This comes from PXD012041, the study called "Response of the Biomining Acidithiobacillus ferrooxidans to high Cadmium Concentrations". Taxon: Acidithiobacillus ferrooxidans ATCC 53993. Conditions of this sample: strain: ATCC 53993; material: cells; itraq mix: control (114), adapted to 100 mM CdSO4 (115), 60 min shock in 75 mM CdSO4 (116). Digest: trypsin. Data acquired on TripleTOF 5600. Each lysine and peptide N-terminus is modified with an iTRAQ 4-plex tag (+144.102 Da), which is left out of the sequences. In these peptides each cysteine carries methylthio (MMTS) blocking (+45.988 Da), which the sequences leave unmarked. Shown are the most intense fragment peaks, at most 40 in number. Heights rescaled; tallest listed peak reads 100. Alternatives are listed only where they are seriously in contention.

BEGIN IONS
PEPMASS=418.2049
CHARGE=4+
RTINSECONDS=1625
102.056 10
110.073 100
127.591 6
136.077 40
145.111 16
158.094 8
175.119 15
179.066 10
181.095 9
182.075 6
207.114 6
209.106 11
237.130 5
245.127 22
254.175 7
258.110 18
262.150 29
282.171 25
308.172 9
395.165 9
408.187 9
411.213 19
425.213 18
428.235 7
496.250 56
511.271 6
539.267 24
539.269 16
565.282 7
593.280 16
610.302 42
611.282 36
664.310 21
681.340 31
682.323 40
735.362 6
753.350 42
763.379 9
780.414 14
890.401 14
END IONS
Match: HEQAAVHAADAYSR [0.99]
PTMs: only the fixed ones | Elemental formula: C68[13C]3H108N23[15N]O23 | Intensity explained: 88% | Bonds covered: 13 of 13 | From protein: Acetolactate synthase (A4H96_00545, A0A179BQ18) | Neutral mass: 1668.790 Da
Matched peaks: imm E at 102.056, imm H at 110.073, imm Y at 136.077, whole tag at 145.111, y1-NH3 at 158.094, y1 at 175.119, y2-NH3 at 245.127, a1 at 254.175, EQ internal at 258.110, y2 at 262.150, b1 at 282.171, AVH internal at 308.172, HAAD internal at 395.165, y3-NH3 at 408.187, b2 at 411.213, y3 at 425.213, y4 at 496.250, a3 at 511.271, b3 at 539.269, b4-NH3 at 593.280, b4 at 610.302, y5 at 611.282, b5-NH3 at 664.310, b5 at 681.340, y6 at 682.323, y7 at 753.350, b6-NH3 at 763.379, b6 at 780.414, y8 at 890.401